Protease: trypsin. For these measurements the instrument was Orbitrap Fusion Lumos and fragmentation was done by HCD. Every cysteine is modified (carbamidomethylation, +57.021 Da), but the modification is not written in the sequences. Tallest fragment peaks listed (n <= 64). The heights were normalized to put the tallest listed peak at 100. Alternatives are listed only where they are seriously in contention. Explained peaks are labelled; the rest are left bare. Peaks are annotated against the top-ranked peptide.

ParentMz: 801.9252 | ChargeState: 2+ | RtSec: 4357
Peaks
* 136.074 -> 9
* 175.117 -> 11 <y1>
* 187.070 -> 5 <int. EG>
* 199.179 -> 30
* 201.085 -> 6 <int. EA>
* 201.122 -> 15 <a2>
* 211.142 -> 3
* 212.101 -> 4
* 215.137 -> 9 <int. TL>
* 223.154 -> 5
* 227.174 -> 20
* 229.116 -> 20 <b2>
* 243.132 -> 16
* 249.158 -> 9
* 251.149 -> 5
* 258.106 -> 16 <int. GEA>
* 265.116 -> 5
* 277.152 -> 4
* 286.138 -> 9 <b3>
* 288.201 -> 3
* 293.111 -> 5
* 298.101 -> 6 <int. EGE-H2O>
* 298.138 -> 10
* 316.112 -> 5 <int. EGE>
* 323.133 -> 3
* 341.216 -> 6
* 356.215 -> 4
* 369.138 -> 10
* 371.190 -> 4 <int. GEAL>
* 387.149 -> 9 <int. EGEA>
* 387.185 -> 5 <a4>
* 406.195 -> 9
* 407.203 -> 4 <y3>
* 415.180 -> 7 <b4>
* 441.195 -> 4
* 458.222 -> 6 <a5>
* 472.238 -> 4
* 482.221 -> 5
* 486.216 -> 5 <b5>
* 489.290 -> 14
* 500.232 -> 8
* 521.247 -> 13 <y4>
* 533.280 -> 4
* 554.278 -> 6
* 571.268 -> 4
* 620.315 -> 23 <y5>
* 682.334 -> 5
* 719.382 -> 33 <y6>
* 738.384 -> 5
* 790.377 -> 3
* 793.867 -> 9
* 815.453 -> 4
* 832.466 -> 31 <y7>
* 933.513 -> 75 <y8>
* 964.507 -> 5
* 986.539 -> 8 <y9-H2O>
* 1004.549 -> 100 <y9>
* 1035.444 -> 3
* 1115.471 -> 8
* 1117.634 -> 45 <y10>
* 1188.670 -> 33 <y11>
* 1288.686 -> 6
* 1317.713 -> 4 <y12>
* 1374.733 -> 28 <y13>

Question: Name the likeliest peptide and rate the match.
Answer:
1. VEGEALATLVVNTMR - 99%

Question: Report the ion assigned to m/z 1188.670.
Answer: You are looking at y11 at m/z 1188.670, which corresponds to the last 11 residues (ALATLVVNTMR), charge 1+.

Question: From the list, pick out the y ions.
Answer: y1, y3, y4, y5, y6, y7, y8, y9, y10, y11, y12 and y13.